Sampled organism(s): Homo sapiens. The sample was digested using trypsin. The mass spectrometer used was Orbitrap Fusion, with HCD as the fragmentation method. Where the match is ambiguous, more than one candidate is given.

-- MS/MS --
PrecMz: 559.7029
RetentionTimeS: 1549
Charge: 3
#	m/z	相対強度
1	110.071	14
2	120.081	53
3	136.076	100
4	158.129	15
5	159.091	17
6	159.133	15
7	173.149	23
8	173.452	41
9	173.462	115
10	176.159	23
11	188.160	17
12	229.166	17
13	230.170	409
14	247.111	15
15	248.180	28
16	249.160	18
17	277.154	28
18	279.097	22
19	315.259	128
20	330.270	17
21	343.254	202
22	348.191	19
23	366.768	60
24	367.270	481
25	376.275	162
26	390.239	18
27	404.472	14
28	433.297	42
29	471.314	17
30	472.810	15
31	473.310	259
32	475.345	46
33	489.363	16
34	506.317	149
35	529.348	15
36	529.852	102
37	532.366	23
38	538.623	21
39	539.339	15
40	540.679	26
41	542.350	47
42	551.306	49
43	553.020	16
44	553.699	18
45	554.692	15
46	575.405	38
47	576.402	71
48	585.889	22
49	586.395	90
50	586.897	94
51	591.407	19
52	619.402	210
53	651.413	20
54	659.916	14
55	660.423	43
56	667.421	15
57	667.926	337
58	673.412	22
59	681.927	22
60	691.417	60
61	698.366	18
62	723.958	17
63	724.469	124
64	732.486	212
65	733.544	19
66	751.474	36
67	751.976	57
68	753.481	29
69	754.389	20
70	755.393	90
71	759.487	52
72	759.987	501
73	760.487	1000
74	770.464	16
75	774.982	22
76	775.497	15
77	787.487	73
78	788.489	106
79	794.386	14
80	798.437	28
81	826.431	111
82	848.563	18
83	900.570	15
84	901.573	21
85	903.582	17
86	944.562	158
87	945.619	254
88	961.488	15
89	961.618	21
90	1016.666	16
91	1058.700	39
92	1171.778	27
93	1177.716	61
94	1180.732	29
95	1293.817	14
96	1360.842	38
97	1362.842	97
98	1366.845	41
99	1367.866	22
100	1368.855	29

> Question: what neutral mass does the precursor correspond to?
With 1.00728 as the proton mass, (m/z − 1.00728) × 3 = 1676.087 Da.

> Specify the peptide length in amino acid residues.
Its length is 8 residues.

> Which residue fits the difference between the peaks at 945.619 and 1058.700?
The residue mass of leucine or isoleucine (L/I) is 113.084, which matches the gap of 113.081.

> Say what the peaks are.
[(376.275, "y1"), (367.270, "y2++"), (848.563, "y3"), (945.619, "y4"), (473.310, "y4++"), (1058.700, "y5"), (529.852, "y5++"), (1171.778, "y6"), (586.395, "y6++"), (667.926, "y7++"), (343.254, "b1"), (506.317, "b2"), (619.402, "b3"), (732.486, "b4"), (944.562, "b6"), (651.413, "b7++"), (315.259, "a1"), (591.407, "a3"), (553.699, "parent-H2O+++"), (390.239, "internal YLL"), (136.076, "Y immonium"), (230.170, "tag ion"), (586.897, "y6++ isotope")]

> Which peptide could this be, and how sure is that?
(+229.16)-IYLLPDK(+229.16)K(+229.16)
How sure: secure
Lower-ranked matches: nothing close
Another precursor seems to contribute: (+229.16)-ASYFGAYDTVK(+229.16) (3+, m/z 560.64): y2 475.345, b3 551.306, y4 691.417, b4 698.366, b5 755.393, b6 826.431